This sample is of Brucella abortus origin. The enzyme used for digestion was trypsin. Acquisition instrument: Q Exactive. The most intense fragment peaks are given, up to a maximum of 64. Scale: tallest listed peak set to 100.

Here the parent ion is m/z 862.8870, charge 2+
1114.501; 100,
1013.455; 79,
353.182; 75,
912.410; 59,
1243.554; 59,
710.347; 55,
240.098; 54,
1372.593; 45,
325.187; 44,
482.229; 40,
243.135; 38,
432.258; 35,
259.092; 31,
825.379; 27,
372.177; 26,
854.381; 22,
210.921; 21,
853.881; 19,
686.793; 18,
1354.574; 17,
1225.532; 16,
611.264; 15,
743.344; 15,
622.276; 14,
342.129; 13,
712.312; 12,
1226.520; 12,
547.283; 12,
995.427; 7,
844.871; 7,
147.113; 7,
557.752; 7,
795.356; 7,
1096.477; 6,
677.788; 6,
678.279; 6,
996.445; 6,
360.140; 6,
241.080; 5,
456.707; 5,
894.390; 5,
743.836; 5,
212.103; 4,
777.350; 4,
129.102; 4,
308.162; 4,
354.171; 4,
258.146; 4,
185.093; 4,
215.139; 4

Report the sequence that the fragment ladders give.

Precursor record: m/z 862.8870 | charge 2+ | neutral mass 1723.759 Da.

y-ion ladder, read starting at the C-terminus, from H2O plus a proton (19.018):
y1 147.113: +128.095 = K
y3 432.258: +285.145 = a gap (could be E + R, or V + W, in either order)
y4 547.283: +115.025 = D
y5 710.347: +163.064 = Y
y6 825.379: +115.032 = D
y7 912.410: +87.031 = S
y8 1013.455: +101.045 = T
y9 1114.501: +101.046 = T
y10 1243.554: +129.053 = E
y11 1372.593: +129.039 = E
Subtract the last y ion from the whole peptide (MH+): 352.17 = residues left unassigned

b series, reading in from the N-terminus, initial value a proton (1.007):
b(n) 240.098: +239.091 = residues left unassigned
b(n) 353.182: +113.084 = L/I
b(n) 482.229: +129.047 = E
b(n) 611.264: +129.035 = E
b(n) 712.312: +101.048 = T

These singly charged ions give only part of the sequence: [gap 239.091]LEETTSDYD[gap 285.145]K. L is written for L/I.

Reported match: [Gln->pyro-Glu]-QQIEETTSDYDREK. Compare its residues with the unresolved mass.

The gap of 239.091 is [Gln->pyro-Glu]-QQ, calculated 239.091.
The gap of 285.145 is RE, calculated 285.144.
The whole peptide comes to 1723.754 Da, against 1723.759 measured.

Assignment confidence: 0.99
Annotated peaks: [(129.102, "y1-H2O"), (147.113, "y1"), (212.103, "a2"), (215.139, "IE-CO internal"), (240.098, "b2"), (241.080, "EE-H2O internal"), (243.135, "IE internal"), (258.146, "y2-H2O"), (259.092, "EE internal"), (325.187, "a3"), (342.129, "EET-H2O internal"), (353.182, "b3"), (360.140, "EET internal"), (372.177, "IEE internal"), (432.258, "y3"), (456.707, "y7^2"), (482.229, "b4"), (547.283, "y4"), (557.752, "y9^2"), (611.264, "b5"), (622.276, "y10^2"), (677.788, "y11-H2O^2"), (678.279, "y11-NH3^2"), (686.793, "y11^2"), (710.347, "y5"), (712.312, "b6"), (743.344, "y12^2"), (795.356, "b7-H2O"), (825.379, "y6"), (853.881, "parent-H2O^2"), (854.381, "parent-NH3^2"), (894.390, "y7-H2O"), (912.410, "y7"), (995.427, "y8-H2O"), (996.445, "y8-NH3"), (1013.455, "y8"), (1096.477, "y9-H2O"), (1114.501, "y9"), (1225.532, "y10-H2O"), (1226.520, "y10-NH3"), (1243.554, "y10"), (1354.574, "y11-H2O"), (1372.593, "y11")]